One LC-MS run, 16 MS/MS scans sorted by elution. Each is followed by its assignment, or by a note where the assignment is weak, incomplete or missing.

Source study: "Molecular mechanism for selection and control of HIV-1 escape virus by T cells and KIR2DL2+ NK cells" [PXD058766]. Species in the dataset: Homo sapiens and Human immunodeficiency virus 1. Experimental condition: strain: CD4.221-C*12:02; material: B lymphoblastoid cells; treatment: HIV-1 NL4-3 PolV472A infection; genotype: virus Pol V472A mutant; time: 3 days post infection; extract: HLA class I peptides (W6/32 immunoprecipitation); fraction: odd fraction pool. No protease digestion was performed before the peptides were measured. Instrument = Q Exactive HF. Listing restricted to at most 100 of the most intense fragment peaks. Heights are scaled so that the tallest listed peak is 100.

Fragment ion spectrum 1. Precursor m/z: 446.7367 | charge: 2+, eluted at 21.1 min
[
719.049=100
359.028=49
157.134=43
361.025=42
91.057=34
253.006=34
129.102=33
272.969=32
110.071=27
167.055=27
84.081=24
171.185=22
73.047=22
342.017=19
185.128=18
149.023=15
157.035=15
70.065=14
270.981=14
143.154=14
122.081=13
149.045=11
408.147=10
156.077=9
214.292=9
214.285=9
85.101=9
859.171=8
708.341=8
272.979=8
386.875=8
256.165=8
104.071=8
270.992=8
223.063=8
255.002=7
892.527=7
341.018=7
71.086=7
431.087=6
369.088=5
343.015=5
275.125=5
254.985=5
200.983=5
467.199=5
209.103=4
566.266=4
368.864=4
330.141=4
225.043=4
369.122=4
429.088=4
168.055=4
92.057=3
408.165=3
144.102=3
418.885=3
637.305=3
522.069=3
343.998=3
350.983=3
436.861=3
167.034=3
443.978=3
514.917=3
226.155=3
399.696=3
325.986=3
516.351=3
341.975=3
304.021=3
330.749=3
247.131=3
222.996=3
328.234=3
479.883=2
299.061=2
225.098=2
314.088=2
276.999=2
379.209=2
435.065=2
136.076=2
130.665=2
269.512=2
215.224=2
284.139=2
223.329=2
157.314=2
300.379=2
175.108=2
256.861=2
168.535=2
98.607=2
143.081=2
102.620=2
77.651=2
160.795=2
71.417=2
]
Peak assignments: y1 at 156.077, y3 at 330.141, y4 at 467.199, y5 at 566.266, y6 at 637.305, y7 at 708.341, b2 at 185.128, b3 at 256.165, y2-H2O at 225.098, a2 at 157.134, H immonium at 110.071
Putative IDs:
#1 AIAAVHSSH	highly likely
Error: +2.9 ppm; Explained intensity: 14%; Organism: Homo sapiens

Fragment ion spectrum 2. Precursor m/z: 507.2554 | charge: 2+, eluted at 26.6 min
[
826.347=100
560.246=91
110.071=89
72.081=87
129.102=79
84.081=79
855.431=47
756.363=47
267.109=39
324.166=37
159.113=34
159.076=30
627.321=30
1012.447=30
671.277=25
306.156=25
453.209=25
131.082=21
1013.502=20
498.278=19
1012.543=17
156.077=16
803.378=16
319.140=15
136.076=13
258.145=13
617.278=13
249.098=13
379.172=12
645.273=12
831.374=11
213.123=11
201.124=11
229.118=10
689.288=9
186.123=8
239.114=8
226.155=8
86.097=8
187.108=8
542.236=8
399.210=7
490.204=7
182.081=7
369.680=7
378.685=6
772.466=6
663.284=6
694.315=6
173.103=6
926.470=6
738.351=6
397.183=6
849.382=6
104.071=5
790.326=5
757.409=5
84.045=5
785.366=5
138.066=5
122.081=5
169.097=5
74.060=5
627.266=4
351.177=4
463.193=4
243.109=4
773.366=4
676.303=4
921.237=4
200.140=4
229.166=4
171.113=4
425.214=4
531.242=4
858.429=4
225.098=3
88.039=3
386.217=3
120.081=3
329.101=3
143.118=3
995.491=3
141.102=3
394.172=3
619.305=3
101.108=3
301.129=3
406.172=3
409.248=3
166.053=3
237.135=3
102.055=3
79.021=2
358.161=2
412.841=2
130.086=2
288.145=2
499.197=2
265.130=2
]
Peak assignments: y1 at 156.077, y2 at 243.109, y3 at 399.210, y4 at 498.278, y5 at 627.321, y6 at 756.363, y6 2+ at 378.685, y7 at 855.431, y8 at 926.470, b2 at 159.076, b3 at 258.145, b8 at 858.429, y1-H2O at 138.066, y2-H2O at 225.098, y6-H2O at 738.351, y6-H2O 2+ at 369.680, a2 at 131.082, prec at 1013.502, internal-VEE at 358.161, V immonium at 72.081, E-H2O immonium at 84.045, E immonium at 102.055, H immonium at 110.071
Putative IDs:
#1 SAVEEVRSH	almost certain
Error: +2.4 ppm; Explained intensity: 33%; Organism: Homo sapiens

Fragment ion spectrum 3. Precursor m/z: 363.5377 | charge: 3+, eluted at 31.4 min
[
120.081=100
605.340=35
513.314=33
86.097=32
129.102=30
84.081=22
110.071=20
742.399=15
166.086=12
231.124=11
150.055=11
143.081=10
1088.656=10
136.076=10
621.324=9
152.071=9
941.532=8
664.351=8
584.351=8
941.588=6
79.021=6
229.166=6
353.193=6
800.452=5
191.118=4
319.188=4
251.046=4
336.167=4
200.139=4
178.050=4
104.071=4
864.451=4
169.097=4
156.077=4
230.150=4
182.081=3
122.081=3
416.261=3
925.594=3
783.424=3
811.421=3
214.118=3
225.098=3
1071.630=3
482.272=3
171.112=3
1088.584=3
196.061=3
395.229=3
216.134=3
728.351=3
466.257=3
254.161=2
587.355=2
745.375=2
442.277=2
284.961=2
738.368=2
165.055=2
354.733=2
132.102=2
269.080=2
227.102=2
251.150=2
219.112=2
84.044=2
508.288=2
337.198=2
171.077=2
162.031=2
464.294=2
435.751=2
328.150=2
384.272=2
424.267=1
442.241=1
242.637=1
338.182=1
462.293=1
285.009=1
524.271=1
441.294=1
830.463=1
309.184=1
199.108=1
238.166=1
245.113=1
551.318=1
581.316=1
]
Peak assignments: y1 at 182.081, y4 at 508.288, y5 at 605.340, y6 at 742.399, y7 2+ at 435.751, y8 at 941.532, b2 at 219.112, b4 2+ at 242.637, b5 at 581.316, b4-H2O at 466.257, a2 at 191.118, internal-LG at 171.112, internal-AK at 200.139, internal-PR at 254.161, internal-AKH at 337.198, internal-PRLG at 424.267, K-NH3 immonium at 84.081, L/I immonium at 86.097, H immonium at 110.071, F immonium at 120.081, Y immonium at 136.076
Putative IDs:
#1 FAKHPRLGY	almost certain
Error: -1.3 ppm; Explained intensity: 47%; Organism: Homo sapiens

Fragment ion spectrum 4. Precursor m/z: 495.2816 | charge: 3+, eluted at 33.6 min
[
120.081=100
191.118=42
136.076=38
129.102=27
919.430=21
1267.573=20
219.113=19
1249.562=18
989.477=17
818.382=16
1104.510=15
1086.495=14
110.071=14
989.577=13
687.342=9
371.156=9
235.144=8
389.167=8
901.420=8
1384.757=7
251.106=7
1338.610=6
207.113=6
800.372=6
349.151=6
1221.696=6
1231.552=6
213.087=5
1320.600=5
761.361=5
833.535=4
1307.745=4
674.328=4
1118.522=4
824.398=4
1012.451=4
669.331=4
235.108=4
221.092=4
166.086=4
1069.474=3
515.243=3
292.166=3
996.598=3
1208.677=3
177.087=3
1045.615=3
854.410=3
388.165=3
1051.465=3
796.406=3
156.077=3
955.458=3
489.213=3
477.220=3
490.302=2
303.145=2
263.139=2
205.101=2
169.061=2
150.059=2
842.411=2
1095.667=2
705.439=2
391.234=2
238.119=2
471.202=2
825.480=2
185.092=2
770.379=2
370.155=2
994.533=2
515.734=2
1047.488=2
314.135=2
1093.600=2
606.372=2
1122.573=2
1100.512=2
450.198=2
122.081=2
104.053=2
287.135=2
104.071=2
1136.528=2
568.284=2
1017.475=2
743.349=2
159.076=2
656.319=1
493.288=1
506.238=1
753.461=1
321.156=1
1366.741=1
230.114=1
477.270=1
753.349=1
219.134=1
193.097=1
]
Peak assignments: y2 at 177.087, y4 at 389.167, y7 at 753.349, y9 at 994.533, y10 at 1093.600, y11 at 1221.696, y12 at 1384.757, b2 at 263.139, b3 at 391.234, b4 at 490.302, b9 at 1095.667, b11 at 1307.745, y2-H2O at 159.076, y4-H2O at 371.156, y12-H2O at 1366.741, a2 at 235.144, H immonium at 110.071, Y immonium at 136.076
Putative IDs:
#1 VYKVLKQVHPDTG	almost certain
Error: +2.4 ppm; Explained intensity: 18%
Likely co-fragmented peptide: FAYGQTGSGKTHTM/3 at m/z 495.90, with y1 at 150.059, b2 at 219.113, y2 at 251.106, y3 at 388.165, y4 at 489.213, y6 at 674.328, y7 at 761.361, y8 at 818.382, y9 at 919.430, y10 at 1047.488, y11 at 1104.510, y12 at 1267.573, y13 at 1338.610

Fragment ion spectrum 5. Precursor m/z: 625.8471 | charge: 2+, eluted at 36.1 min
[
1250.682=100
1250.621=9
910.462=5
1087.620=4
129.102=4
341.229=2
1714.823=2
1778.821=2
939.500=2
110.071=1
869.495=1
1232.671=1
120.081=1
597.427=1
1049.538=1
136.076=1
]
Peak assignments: y8 at 910.462, b3 at 341.229, b8 at 869.495, y9-NH3 at 1049.538, b9-NH3 at 939.500, prec at 1250.682, Y immonium at 136.076
Putative IDs:
#1 ALRPSTSRSLY	about even

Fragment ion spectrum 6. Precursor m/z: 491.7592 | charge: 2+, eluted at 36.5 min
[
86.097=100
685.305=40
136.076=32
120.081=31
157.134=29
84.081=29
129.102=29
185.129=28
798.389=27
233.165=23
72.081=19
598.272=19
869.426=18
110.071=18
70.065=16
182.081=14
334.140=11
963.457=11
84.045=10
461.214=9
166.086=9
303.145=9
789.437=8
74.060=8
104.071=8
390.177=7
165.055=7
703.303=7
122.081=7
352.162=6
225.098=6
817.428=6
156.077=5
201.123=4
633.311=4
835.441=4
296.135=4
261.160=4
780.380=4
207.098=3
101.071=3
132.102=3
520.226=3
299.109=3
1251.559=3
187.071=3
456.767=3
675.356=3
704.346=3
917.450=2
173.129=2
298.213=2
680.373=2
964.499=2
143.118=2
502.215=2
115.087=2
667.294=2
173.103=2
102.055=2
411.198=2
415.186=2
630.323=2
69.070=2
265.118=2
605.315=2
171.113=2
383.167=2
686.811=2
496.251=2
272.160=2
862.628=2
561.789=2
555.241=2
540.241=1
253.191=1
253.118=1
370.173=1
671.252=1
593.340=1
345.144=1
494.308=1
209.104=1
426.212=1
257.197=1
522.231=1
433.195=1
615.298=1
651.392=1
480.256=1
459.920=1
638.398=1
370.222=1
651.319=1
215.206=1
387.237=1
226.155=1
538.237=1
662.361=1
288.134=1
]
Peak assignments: y1 at 166.086, y2 at 303.145, y3 at 390.177, y4 at 461.214, y5 at 598.272, y6 at 685.305, y7 at 798.389, y8 at 869.426, b2 at 185.129, b3 at 298.213, b6 at 593.340, b7 at 680.373, b8 at 817.428, y6-H2O at 667.294, y7-H2O at 780.380, y8-H2O 2+ at 426.212, b7-H2O at 662.361, a2 at 157.134, a8 at 789.437, internal-IS-CO at 173.129, internal-IS at 201.123, internal-HA at 209.104, internal-SH at 225.098, internal-AIS at 272.160, internal-SHA at 296.135, internal-SHAS at 383.167, internal-HASH at 433.195, L/I immonium at 86.097, H immonium at 110.071, F immonium at 120.081
Putative IDs:
#1 LAISHASHF	almost certain
Error: +0.6 ppm; Explained intensity: 53%; Organism: Homo sapiens

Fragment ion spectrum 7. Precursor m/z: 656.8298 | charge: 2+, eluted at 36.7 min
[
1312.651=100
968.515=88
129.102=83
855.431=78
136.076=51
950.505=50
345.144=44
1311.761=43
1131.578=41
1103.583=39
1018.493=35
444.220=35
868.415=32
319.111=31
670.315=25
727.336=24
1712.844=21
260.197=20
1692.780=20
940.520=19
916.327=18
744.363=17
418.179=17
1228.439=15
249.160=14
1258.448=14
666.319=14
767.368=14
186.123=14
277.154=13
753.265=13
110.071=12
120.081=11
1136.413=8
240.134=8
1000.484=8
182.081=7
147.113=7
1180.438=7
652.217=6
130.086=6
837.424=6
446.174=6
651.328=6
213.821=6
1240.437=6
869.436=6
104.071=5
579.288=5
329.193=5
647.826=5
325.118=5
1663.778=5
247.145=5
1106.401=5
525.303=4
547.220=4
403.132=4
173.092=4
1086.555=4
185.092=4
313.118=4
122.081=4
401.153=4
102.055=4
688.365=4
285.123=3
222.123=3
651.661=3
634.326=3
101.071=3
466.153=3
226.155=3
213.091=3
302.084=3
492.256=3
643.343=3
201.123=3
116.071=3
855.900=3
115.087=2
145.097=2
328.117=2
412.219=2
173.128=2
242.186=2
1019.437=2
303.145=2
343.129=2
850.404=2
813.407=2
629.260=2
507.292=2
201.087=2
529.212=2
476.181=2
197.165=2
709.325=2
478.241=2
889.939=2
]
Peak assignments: y1 at 182.081, y2 at 345.144, y5 at 643.343, y7 at 869.436, b2 at 173.092, b3 at 329.193, b4 at 444.220, b6 at 670.315, b7 at 727.336, b8 at 855.431, b9 at 968.515, b10 at 1131.578, b7-H2O at 709.325, b8-H2O at 837.424, b9-H2O at 950.505, a2 at 145.097, a9 at 940.520, a10 at 1103.583, prec-H2O 2+ at 647.826, prec at 1312.651, internal-PEGK at 412.219, internal-PEGKI at 525.303, internal-PEGKIY at 688.365, E immonium at 102.055, Y immonium at 136.076
Putative IDs:
#1 TARDPEGKIYY	almost certain
Error: -0.7 ppm; Explained intensity: 49%; Organism: Homo sapiens

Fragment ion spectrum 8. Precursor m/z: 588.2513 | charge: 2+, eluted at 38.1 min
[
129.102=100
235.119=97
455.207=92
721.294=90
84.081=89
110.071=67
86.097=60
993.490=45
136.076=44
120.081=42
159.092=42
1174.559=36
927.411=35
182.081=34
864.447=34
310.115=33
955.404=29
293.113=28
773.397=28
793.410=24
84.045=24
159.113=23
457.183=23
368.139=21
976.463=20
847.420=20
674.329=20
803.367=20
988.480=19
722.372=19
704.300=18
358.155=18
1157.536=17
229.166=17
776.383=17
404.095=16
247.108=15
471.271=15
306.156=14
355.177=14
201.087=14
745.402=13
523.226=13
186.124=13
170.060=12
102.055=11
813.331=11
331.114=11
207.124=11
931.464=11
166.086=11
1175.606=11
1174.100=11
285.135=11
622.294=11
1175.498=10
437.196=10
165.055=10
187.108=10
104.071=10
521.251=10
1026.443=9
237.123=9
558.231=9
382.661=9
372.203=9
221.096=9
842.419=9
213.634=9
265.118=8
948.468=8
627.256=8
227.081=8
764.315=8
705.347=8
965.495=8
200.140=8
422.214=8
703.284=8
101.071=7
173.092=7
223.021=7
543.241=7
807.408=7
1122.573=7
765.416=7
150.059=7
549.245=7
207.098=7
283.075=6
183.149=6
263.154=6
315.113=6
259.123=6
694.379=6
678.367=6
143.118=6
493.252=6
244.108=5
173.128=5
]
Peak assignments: y1 at 150.059, y2 at 221.096, y3 at 358.155, y4 at 455.207, y6 at 627.256, y7 at 764.315, y7 2+ at 382.661, b2 at 265.118, b4 at 549.245, b6 at 721.294, b8 at 955.404, b9 at 1026.443, y4-H2O at 437.196, b2-H2O at 247.108, b6-H2O at 703.284, a2 at 237.123, a4 at 521.251, a8 at 927.411, prec at 1175.498, internal-PHA at 306.156, internal-HGD at 310.115, internal-FHGD at 457.183, H immonium at 110.071, F immonium at 120.081, Y immonium at 136.076
Putative IDs:
#1 YTFHGDPHAM	almost certain
Error: +1.2 ppm; Explained intensity: 32%; Organism: Homo sapiens

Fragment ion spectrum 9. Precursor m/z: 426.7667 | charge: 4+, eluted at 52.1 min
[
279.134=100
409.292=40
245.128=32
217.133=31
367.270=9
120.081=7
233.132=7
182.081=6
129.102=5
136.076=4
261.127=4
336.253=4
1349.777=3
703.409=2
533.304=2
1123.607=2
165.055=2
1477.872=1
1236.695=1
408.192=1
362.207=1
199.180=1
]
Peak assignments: y5 at 533.304, y7 at 703.409, y10 at 1123.607, y11 at 1236.695, y12 at 1349.777, y13 at 1477.872, a2 at 199.180, Y immonium at 136.076
Putative IDs:
#1 IIKLLYEKGISLRAS	highly likely
Error: +1.8 ppm; Explained intensity: 7%; Organism: Homo sapiens

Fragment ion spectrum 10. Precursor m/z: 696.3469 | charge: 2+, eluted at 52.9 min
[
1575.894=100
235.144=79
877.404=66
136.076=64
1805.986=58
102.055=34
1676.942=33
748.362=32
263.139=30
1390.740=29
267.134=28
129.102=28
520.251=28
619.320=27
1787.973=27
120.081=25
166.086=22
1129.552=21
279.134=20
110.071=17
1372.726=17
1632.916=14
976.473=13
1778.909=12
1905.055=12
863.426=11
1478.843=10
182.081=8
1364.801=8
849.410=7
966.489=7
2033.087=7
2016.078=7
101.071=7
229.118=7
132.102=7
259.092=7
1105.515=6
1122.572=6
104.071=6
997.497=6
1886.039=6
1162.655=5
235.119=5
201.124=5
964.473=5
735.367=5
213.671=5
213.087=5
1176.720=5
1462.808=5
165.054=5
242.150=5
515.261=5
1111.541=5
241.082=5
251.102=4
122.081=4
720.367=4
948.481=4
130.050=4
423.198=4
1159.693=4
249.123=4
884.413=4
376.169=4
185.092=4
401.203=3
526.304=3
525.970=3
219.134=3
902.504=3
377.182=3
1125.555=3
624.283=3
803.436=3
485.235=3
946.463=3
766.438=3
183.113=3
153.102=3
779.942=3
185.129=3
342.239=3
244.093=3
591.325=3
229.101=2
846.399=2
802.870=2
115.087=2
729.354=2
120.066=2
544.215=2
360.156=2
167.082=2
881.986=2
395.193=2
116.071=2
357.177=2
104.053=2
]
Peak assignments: y1 at 166.086, y2 at 267.134, y3 at 395.193, y8 at 966.489, y9 at 1129.552, b2 at 263.139, b7 at 884.413, b8 at 997.497, b9 at 1125.555, y2-H2O at 249.123, y3-H2O at 377.182, y8-H2O at 948.481, y9-H2O at 1111.541, a2 at 235.144, internal-DQL at 357.177, internal-DQLQ at 485.235, Q immonium at 101.071, F immonium at 120.081, Y immonium at 136.076
Putative IDs:
#1 YVYSKDQLQTF	almost certain
Error: +1.7 ppm; Explained intensity: 27%
Likely co-fragmented peptide: RSFEVEEVETPNSTPPRRVQTPLL/4 at m/z 696.12, with y1 at 132.102, y3 at 342.239, b4 at 520.251, b5 at 619.320, b6 at 748.362, b7 at 877.404, b8 at 976.473, b9 at 1105.515, y10 at 1176.720, y12 at 1364.801, y13 at 1478.843, y14 at 1575.894, y15 at 1676.942, y16 at 1805.986, y17 at 1905.055

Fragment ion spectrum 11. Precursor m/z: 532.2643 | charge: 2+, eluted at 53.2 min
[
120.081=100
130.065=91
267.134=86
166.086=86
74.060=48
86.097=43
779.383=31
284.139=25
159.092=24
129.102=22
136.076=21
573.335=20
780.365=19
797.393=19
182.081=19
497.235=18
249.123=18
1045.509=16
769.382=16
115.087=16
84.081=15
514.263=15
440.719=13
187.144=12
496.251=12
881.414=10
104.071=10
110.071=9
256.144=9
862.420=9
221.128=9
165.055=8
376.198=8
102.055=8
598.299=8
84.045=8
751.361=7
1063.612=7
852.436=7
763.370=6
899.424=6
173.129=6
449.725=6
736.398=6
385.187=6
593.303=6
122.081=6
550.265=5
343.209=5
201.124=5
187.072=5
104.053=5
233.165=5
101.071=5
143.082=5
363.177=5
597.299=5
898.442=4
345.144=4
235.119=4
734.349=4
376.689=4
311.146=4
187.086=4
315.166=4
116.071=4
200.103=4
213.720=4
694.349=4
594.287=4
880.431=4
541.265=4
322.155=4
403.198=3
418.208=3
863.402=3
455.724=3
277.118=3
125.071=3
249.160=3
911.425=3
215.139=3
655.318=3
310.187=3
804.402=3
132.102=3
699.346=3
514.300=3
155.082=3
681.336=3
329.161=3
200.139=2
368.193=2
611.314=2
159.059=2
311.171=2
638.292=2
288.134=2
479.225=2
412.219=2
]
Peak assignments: y1 at 166.086, y2 at 267.134, y4 at 550.265, b2 at 200.103, b5 at 514.263, b6 at 611.314, b7 at 797.393, b8 at 898.442, b8 2+ at 449.725, y2-H2O at 249.123, b3-H2O at 310.187, b3-NH3 at 311.171, b4-NH3 at 368.193, b5-H2O at 496.251, b5-NH3 at 497.235, b6-H2O at 593.303, b6-NH3 at 594.287, b7-H2O at 779.383, b7-NH3 at 780.365, b8-H2O at 880.431, b8-NH3 at 881.414, b8-H2O 2+ at 440.719, a1 at 101.071, internal-GE at 187.072, internal-AK at 200.139, internal-PW-CO at 256.144, internal-PW at 284.139, internal-WT at 288.134, internal-KGE at 315.166, internal-PWT at 385.187, internal-KGEP at 412.219, T immonium at 74.060, E-H2O immonium at 84.045, K-NH3 immonium at 84.081, E immonium at 102.055, F immonium at 120.081, W immonium at 159.092
Putative IDs:
#1 QAKGEPWTF	almost certain
Error: +0.6 ppm; Explained intensity: 55%; Organism: Homo sapiens

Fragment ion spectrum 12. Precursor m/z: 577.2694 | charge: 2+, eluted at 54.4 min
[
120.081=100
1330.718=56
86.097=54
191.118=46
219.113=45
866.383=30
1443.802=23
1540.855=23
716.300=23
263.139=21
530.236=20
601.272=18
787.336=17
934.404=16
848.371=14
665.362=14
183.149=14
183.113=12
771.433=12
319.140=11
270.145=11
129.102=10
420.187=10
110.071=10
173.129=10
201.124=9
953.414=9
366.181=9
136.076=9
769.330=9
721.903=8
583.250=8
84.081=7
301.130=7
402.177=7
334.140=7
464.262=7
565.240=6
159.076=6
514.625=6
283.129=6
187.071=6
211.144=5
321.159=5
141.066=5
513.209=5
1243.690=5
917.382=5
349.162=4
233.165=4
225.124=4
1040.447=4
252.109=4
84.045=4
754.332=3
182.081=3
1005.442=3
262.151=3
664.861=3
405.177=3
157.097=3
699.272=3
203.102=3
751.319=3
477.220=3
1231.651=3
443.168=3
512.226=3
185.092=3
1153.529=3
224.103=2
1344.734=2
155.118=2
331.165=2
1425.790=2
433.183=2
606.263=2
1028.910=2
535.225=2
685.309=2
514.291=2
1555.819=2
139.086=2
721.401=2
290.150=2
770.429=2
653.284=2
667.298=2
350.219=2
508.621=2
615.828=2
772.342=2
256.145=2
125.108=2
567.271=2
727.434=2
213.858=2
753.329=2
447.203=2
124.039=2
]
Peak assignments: y1 at 182.081, y2 at 283.129, y3 at 420.187, y4 at 583.250, y5 at 769.330, y6 at 866.383, y7 at 953.414, y8 at 1040.447, b2 at 201.124, y3-H2O at 402.177, y4-H2O at 565.240, y5-H2O at 751.319, y6-H2O at 848.371, b2-H2O at 183.113, b3-H2O at 270.145, a2 at 173.129, prec at 1153.529, internal-PWY at 447.203, internal-PWYHT at 685.309, L/I immonium at 86.097, H immonium at 110.071, Y immonium at 136.076
Putative IDs:
#1 LSSPWYHTY	almost certain
Error: +0.2 ppm; Explained intensity: 25%; Organism: Homo sapiens
Likely co-fragmented peptide: FAFADAPNHY/2 at m/z 576.76, with b2 at 219.113, y2 at 319.140, b3 at 366.181, y3 at 433.183, y4 at 530.236, y5 at 601.272, y6 at 716.300, y7 at 787.336, y8 at 934.404, y9 at 1005.442

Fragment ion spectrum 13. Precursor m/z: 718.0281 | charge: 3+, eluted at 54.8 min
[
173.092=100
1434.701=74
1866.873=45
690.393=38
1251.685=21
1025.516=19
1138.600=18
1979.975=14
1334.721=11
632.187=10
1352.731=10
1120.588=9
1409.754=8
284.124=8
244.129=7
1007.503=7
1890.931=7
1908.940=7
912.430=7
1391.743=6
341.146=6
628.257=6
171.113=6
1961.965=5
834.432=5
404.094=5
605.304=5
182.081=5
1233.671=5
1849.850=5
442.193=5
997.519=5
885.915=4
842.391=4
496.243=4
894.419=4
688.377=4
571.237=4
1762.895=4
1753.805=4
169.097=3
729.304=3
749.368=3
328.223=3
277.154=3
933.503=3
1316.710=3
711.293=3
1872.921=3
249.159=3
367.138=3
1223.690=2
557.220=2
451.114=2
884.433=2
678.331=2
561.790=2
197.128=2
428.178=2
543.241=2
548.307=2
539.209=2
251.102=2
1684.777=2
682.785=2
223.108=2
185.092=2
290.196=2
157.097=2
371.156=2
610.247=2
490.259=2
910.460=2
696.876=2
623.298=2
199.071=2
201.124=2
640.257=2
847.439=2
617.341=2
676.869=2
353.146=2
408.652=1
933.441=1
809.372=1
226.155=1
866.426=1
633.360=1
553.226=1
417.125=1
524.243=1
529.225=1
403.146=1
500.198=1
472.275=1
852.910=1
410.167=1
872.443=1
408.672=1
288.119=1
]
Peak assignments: y2 at 173.092, y3 at 244.129, b6 at 678.331, b7 at 749.368, b8 at 912.430, b9 at 1025.516, b10 at 1138.600, b11 at 1251.685, b12 at 1352.731, b12 2+ at 676.869, b13 at 1409.754, b18 at 1908.940, b19 at 1979.975, y5-H2O at 442.193, y6-H2O at 557.220, y7-H2O at 628.257, b8-H2O at 894.419, b9-H2O at 1007.503, b10-H2O at 1120.588, b11-H2O at 1233.671, b11-H2O 2+ at 617.341, b12-H2O at 1334.721, b13-H2O at 1391.743, b18-H2O at 1890.931, b19-H2O at 1961.965, a8 at 884.433, a9 at 997.519, a11 at 1223.690, internal-PS-CO at 157.097, internal-PA at 169.097, internal-PS at 185.092, internal-YI-CO at 249.159, internal-YI at 277.154, internal-PAD at 284.124, internal-SEA at 288.119, internal-LLT at 328.223, internal-GPAD at 341.146, internal-PADS at 371.156, internal-ADSE at 403.146, internal-PADSE at 500.198, internal-PADSEA at 571.237
Putative IDs:
#1 EPSRHAAYILLTGPADSEAPG	almost certain
Error: +1.3 ppm; Explained intensity: 53%; Organism: Homo sapiens

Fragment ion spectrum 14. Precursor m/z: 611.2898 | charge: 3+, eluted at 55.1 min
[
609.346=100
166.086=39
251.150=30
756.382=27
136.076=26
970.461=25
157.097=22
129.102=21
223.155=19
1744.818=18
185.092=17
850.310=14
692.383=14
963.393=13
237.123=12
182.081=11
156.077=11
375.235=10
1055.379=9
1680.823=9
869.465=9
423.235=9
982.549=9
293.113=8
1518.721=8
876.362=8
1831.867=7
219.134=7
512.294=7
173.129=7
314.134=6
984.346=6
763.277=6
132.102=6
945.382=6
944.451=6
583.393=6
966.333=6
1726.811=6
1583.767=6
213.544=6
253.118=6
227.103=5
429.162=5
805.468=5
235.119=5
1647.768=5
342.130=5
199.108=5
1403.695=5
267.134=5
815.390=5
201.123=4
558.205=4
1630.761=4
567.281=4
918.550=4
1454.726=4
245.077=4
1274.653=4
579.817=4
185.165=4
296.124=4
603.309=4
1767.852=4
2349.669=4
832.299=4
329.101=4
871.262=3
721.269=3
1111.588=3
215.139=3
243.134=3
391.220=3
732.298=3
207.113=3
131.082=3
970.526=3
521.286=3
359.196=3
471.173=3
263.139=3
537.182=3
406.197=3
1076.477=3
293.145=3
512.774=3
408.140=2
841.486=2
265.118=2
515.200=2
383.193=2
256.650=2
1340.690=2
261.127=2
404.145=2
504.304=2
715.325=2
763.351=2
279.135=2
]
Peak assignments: y2 at 219.134, y3 at 375.235, y4 at 512.294, y4 2+ at 256.650, y5 at 609.346, y6 at 756.382, y7 at 869.465, y8 at 982.549, y9 at 1111.588, y10 at 1274.653, y11 at 1403.695, y12 at 1518.721, y13 at 1647.768, y14 at 1744.818, b2 at 185.092, b3 at 314.134, b4 at 429.162, b5 at 558.205, b6 at 721.269, b7 at 850.310, b8 at 963.393, b9 at 1076.477, b14 at 1726.811, y2-H2O at 201.123, y6-CH4SO at 692.383, y7-CH4SO at 805.468, y8-CH4SO at 918.550, y12-CH4SO at 1454.726, y13-CH4SO at 1583.767, y13-H2O 2+ at 815.390, y14-CH4SO at 1680.823, b3-H2O at 296.124, b7-H2O at 832.299, b8-H2O at 945.382, a2 at 157.097, internal-PE-CO at 199.108, internal-EL-CO at 215.139, internal-PE at 227.103, internal-PH at 235.119, internal-EL at 243.134, internal-ED at 245.077, internal-LM[+15.9949] at 261.127, internal-EY-CO at 265.118, internal-EY at 293.113, internal-PED at 342.130, internal-PHR at 391.220, internal-YEL at 406.197, internal-DEY at 408.140, internal-PEDE at 471.173, internal-PHRI at 504.304, internal-EDEY at 537.182, internal-PEDEYE at 763.277, Y immonium at 136.076
Putative IDs:
#1 SPEDEYELLM[+15.9949]PHRIS	almost certain
Error: +1.0 ppm; Explained intensity: 58%; Organism: Homo sapiens

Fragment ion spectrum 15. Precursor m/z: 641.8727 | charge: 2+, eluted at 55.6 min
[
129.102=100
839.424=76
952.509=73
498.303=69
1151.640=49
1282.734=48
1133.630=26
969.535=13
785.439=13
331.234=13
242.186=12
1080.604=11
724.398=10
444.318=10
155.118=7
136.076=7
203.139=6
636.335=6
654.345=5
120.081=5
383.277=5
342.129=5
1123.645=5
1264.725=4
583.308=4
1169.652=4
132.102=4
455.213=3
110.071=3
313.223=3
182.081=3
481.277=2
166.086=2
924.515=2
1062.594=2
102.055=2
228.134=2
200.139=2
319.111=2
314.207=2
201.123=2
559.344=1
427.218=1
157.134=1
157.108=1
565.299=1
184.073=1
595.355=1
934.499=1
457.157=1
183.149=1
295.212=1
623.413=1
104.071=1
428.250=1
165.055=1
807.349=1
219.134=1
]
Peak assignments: y1 at 132.102, y2 at 203.139, y3 at 331.234, y4 at 444.318, y5 at 559.344, y7 at 785.439, b3 at 383.277, b4 at 498.303, b5 at 595.355, b6 at 724.398, b7 at 839.424, b8 at 952.509, b9 at 1080.604, b10 at 1151.640, y3-H2O at 313.223, y3-NH3 at 314.207, b4-NH3 at 481.277, b8-H2O at 934.499, b9-H2O at 1062.594, b10-H2O at 1133.630, a8 at 924.515, a10 at 1123.645, prec at 1282.734, internal-KA at 200.139, internal-LK at 242.186, internal-DPE at 342.129, internal-DLKA at 428.250, internal-IDPE at 455.213, internal-DPED at 457.157, internal-PEDLK at 583.308, internal-PEDLKA at 654.345, E immonium at 102.055
Putative IDs:
#1 RIIDPEDLKAL	almost certain
Error: +1.2 ppm; Explained intensity: 73%; Organism: Homo sapiens

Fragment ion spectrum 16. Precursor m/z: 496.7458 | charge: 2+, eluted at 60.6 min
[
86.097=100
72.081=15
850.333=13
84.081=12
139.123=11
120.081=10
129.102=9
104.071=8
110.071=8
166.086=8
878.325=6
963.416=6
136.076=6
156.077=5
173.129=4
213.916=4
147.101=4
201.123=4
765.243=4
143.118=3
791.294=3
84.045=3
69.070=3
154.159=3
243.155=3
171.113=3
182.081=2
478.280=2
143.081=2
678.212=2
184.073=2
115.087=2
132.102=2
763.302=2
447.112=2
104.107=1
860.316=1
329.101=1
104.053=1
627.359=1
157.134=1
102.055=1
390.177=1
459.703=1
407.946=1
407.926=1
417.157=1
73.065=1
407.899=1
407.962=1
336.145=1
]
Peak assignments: y1 at 156.077, y3 at 390.177, b2 at 143.081, a2 at 115.087, V immonium at 72.081, H immonium at 110.071, F immonium at 120.081
Putative IDs:
#1 AAVDFVFSH	more likely than not